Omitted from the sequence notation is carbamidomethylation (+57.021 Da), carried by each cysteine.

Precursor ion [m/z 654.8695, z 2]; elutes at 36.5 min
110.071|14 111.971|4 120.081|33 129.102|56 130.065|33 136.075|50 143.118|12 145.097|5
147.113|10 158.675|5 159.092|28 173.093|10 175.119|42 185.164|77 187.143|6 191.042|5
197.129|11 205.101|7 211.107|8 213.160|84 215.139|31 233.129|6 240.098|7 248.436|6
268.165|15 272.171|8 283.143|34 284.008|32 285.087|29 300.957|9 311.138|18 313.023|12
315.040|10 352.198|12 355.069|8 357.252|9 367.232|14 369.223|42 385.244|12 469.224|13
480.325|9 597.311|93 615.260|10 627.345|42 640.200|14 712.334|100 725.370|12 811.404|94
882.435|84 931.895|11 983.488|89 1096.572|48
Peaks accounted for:
* 712.33 = y7
* 811.40 = y8
* 597.31 = y6
* 983.49 = y10
* 882.44 = y9
* 213.16 = b2
* 185.16 = a2
* 1096.57 = y11
* 369.22 = y3
* 175.12 = y1
* 215.14 = LT internal
* 385.24 = VLTA internal
* 352.20 = y3-NH3
* 197.13 = LT-H2O internal
* 173.09 = TA internal
* 480.33 = b5-H2O
* 272.17 = y2
* 187.14 = LT-CO internal
* 145.10 = TA-CO internal
What it could be: {"LVLTAVDGGNPPR": "99%"}
PTMs: none; Mass error: +3.6 ppm; Cleavages seen: 9 of 12; Protein's organism: Homo sapiens

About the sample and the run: Species sampled: Homo sapiens. For digestion, trypsin was used. Fragmentation type: HCD.